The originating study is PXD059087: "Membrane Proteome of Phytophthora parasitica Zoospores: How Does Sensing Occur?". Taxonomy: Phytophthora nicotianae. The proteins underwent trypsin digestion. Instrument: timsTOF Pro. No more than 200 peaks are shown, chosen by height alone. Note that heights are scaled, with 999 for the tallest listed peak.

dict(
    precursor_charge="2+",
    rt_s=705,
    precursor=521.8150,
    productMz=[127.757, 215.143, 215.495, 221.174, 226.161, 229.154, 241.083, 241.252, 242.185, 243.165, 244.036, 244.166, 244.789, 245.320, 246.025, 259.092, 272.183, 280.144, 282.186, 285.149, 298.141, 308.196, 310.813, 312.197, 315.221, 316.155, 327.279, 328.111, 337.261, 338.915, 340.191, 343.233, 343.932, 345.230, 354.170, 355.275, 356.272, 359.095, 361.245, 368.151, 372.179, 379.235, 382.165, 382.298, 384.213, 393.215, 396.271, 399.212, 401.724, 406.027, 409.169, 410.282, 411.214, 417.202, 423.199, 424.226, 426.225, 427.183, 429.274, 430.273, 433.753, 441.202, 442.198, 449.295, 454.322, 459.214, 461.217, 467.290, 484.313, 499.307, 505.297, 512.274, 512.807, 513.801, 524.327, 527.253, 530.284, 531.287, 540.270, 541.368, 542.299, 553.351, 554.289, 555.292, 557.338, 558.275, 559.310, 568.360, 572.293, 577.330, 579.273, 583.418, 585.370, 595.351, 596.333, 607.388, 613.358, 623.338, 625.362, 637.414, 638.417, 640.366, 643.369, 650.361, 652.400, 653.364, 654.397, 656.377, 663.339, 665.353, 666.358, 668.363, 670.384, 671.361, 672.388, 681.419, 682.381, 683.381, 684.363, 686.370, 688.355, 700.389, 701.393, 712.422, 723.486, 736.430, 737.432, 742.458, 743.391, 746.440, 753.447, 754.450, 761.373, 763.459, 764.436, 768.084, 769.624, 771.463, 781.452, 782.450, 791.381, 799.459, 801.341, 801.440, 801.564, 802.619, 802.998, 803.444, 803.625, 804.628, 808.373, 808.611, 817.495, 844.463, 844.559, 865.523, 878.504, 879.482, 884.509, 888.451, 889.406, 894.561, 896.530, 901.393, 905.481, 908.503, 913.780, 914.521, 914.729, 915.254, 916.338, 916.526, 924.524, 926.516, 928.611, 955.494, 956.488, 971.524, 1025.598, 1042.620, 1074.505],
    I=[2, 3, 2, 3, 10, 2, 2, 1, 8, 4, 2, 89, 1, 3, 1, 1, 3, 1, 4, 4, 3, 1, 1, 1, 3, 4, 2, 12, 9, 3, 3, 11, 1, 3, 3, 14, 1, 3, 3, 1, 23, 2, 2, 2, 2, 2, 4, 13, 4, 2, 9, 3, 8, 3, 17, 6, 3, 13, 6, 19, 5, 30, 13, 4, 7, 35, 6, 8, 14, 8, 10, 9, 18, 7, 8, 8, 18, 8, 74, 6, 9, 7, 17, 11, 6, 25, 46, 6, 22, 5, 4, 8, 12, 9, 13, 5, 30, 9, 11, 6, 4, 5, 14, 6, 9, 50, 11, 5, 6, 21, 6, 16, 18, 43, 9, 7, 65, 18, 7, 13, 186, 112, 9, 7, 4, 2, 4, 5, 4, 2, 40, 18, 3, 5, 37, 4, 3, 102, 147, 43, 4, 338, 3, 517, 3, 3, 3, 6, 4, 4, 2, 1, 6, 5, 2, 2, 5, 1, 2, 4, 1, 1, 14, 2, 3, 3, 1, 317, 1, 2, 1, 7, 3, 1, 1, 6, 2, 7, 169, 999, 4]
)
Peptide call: KLLEESVPK [99%]
Calculated mass: 1041.6070 Da; Bonds covered: 7 of 8; Residues whose order the peaks leave open: P8-K9
Ion assignments: 241.083: internal-EE-H2O, 242.185: b2, 244.166: y2, 259.092: internal-EE, 327.279: a3, 337.261: b3-H2O, 343.233: y3, 354.170: internal-LEE-H2O, 355.275: b3, 372.179: internal-LEE, 430.273: y4, 467.290: b4-NH3, 484.313: b4, 512.807: parent-H2O++, 559.310: y5, 595.351: b5-H2O, 596.333: b5-NH3, 613.358: b5, 682.381: b6-H2O, 683.381: b6-H2O isotope, 688.355: y6, 700.389: b6, 701.393: b6 isotope, 771.463: a7, 781.452: b7-H2O, 782.450: b7-H2O isotope, 799.459: b7, 801.440: y7, 878.504: b8-H2O, 879.482: b8-NH3, 914.521: y8, 1042.620: parent